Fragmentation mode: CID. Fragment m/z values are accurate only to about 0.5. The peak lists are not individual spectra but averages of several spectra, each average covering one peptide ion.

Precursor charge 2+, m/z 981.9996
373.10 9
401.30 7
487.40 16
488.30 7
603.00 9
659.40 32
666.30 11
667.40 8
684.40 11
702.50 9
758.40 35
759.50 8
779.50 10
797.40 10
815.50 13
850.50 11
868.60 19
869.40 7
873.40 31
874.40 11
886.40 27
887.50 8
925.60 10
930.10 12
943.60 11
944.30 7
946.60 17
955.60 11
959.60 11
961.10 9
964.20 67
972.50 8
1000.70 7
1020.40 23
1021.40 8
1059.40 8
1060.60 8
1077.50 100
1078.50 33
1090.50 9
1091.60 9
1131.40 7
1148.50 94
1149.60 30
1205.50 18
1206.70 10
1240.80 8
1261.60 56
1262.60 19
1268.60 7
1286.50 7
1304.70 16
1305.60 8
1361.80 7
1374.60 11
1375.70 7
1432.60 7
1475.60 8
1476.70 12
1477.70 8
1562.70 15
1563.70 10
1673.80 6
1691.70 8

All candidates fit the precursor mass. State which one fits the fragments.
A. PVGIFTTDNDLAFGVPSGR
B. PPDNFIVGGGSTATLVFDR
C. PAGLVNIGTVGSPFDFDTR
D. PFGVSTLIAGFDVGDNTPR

D. In terms of matched b and y ions, the counts are 1 for A, 2 for B, 1 for C and 24 for D.

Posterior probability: 0.99
Peak labels: 1077.50 y10, 1148.50 y11, 1261.60 y12, 758.40 y7, 1078.50 y10 13C, 659.40 y6, 873.40 y8, 1149.60 y11 13C, 886.40 b9, 1020.40 y9, 1262.60 y12 13C, 1205.50 b12, 1304.70 b13, 487.40 y4, 1562.70 y15, 815.50 b8, 1476.70 b15, 684.40 b7-H2O, 1374.60 y13, 874.40 y8 13C, 943.60 b10, 797.40 b8-H2O, 1563.70 y15 13C, 1206.70 b12 13C, 1090.50 b11, 702.50 b7, 373.10 y3 or a4, 1021.40 y9 13C, 1475.60 y14, 1477.70 b15 13C, 1059.40 y10-H2O, 1305.60 b13 13C, 759.50 y7 13C, 1691.70 b17, 887.50 b9 13C, 401.30 b4, 1361.80 b14, 1131.40 y11-NH3, 1375.70 y13 13C, 1673.80 b17-H2O